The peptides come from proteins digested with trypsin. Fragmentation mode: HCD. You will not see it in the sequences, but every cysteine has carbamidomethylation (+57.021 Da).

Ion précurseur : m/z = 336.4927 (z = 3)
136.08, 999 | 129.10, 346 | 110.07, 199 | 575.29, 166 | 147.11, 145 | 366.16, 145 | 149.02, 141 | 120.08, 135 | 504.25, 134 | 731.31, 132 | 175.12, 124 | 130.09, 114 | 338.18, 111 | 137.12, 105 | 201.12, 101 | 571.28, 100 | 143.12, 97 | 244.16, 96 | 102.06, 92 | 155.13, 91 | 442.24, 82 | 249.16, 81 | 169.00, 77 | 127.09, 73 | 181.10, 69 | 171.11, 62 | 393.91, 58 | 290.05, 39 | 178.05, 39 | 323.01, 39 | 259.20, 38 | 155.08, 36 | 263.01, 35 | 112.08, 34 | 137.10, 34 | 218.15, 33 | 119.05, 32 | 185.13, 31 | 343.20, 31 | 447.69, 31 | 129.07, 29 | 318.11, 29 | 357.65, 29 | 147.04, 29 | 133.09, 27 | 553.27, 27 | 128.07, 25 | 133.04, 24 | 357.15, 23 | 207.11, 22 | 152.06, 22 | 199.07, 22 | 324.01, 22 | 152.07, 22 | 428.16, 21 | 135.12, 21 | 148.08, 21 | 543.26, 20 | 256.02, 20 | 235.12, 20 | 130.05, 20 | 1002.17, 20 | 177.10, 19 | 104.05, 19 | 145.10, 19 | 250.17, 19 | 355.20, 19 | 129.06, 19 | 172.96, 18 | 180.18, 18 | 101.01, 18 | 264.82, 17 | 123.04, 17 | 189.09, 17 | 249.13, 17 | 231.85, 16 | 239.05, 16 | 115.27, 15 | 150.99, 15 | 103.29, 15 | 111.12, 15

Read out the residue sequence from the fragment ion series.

The precursor is at m/z 336.4927, its charge is 3+, and its neutral mass is 1006.456 Da.

y series, C-terminal residue first, counted from water plus a proton (19.018):
y1 147.11: +128.09 = K
y2 218.15: +71.04 = A
y3 355.20: +137.05 = H
y4 442.24: +87.04 = S
y5 571.28: +129.04 = E
y6 731.31: +160.03 = C(+57.02)
Step from the final y ion to the whole peptide (MH+): 276.15 = possibly L/I + Y

Sequence with mass gaps: [gap 276.15]CESHAK.

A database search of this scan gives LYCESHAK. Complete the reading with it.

- LY: calculated 276.147, observed 276.15
Whole peptide: calculated 1006.454 Da, measured 1006.456.

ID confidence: 0.99
Fragment annotation: 136.08 is imm. Y, 129.10 is y1-H2O, 110.07 is imm. H, 147.11 is y1, 366.16 is y6++, 731.31 is y6, 130.09 is y1-NH3, 338.18 is y3-NH3, 201.12 is y2-NH3, 571.28 is y5, 102.06 is imm. E, 442.24 is y4, 249.16 is a2, 218.15 is y2, 447.69 is y7++, 357.65 is y6-NH3++, 553.27 is y5-H2O, 133.04 is imm. C(cam), 357.15 is y6-H2O++, 355.20 is y3